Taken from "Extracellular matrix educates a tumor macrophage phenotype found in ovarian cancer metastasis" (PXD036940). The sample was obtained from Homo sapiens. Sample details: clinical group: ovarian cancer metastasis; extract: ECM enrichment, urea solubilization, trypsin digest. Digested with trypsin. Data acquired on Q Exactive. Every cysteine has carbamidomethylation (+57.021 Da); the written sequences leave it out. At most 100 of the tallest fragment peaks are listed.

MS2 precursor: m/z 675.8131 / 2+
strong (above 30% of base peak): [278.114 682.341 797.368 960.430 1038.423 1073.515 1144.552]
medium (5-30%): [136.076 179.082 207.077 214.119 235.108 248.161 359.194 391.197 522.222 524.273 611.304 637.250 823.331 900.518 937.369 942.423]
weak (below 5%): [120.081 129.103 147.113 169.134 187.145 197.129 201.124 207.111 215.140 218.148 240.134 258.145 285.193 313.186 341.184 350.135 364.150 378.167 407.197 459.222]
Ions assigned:
y1 +K	147.113
y2 +T	248.161
y4 +FE	524.273
y5 +S	611.304
y6 +A	682.341
y7 +D	797.368
y8 +Y	960.430
y9 +L	1073.515
y10 +A	1144.552
b1 +(carb)-Y	207.077
b2 +A	278.114
b3 +L	391.197
y1-H2O	129.103
y3-H2O	359.194
y8-H2O	942.423
a1	179.082
internal-SF-CO	207.111
internal-SF	235.108
internal-YDA	350.135
internal-SFE	364.150
internal-FET	378.167
Imm-F	120.081
Imm-Y	136.076
Match: (carb)-YALYDASFETK
Confidence in the match: moderate, 80%
Other possibilities: other (very low, 20%)
Neutral mass: 1349.612 Da